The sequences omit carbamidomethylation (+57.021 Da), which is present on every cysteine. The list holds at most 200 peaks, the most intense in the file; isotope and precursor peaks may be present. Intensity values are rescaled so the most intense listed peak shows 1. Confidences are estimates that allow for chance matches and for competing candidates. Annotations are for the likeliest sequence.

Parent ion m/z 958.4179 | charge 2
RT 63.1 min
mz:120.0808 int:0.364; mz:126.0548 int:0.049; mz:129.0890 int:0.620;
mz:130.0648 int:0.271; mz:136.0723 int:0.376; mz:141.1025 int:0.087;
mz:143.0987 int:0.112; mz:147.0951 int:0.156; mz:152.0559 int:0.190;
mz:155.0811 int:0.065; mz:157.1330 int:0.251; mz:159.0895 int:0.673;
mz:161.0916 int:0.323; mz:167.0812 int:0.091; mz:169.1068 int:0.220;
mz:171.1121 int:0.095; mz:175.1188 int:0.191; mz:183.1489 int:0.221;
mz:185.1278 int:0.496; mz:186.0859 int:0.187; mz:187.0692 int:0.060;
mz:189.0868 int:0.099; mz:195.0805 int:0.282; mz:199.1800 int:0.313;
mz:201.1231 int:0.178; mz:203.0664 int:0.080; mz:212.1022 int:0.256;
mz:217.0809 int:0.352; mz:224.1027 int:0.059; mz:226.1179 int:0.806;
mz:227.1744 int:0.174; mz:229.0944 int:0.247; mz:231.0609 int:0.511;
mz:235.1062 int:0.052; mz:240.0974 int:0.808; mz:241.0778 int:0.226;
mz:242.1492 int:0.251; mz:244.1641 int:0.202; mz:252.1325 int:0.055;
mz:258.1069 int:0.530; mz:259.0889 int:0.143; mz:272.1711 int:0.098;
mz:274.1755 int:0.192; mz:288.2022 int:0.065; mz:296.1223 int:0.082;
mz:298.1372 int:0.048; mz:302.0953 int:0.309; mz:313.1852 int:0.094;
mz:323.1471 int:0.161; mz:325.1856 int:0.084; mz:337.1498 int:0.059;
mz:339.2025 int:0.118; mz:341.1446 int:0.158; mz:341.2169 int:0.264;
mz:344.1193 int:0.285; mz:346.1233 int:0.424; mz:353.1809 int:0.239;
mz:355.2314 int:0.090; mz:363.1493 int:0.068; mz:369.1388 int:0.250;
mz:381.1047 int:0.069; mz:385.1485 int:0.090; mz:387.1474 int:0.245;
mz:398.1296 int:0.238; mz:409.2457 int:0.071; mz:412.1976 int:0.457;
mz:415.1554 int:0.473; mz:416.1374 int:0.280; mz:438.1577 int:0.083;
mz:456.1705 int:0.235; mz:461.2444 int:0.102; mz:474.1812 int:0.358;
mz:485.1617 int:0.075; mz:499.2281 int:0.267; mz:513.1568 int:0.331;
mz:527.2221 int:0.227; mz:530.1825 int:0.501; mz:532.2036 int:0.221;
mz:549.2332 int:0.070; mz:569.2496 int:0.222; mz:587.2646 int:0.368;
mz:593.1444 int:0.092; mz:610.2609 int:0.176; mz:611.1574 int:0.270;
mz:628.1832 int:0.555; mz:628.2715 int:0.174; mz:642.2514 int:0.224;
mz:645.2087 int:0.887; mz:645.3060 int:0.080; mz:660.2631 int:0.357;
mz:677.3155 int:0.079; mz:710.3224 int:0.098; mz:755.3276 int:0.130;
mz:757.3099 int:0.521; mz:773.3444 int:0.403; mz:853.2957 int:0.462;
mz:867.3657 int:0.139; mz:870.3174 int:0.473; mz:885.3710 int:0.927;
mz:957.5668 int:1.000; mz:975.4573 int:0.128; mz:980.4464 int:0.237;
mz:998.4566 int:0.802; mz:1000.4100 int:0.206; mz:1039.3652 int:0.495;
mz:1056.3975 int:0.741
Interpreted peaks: 161.09 = y2 +AA; 274.18 = y3 +I; 231.06 = b2 +DD; 302.10 = b3 +A; 416.14 = b4 +N; 530.18 = b5 +N; 645.21 = b6 +D; 870.32 = b8 +PQ; 1056.40 = b9 +W; 398.13 = b4-H2O; 513.16 = b5-NH3; 628.18 = b6-NH3; 853.30 = b8-NH3; 1039.37 = b9-NH3; 203.07 = a2; 341.14 = internal DPQ; 344.12 = internal NND; 346.12 = internal SEE; 355.23 = internal QLI; 369.14 = internal EEQ-H2O; 387.15 = internal EEQ; 412.20 = internal PQW; 415.16 = internal DANN; 474.18 = internal SEEQ; 499.23 = internal PQWS; 527.22 = internal DPQW; 532.20 = internal WSEE; 628.27 = internal PQWSE; 757.31 = internal PQWSEE; 159.09 = imm W
Rank 1: DDANNDPQWSEEQLIAA
Match probability: 0.99
Runners-up: none
Modifications: none
Mass error: -1.0 ppm
Intensity explained: 39%
Bond coverage: 9 of 16
From protein: Bifunctional phosphoribosylaminoimidazole carboxylase/phosphoribosylaminoimidazole succinocarboxamide synthetase (PAICS, P22234)
Protein's organism: Homo sapiens
Residues whose order the peaks leave open: P7-Q8, S10-L14

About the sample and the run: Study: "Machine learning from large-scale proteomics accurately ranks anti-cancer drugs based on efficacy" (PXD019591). The sample was sourced from Homo sapiens. Recorded for this sample: material: cancer cell line. The sample was digested using trypsin. MS used: Q Exactive Plus.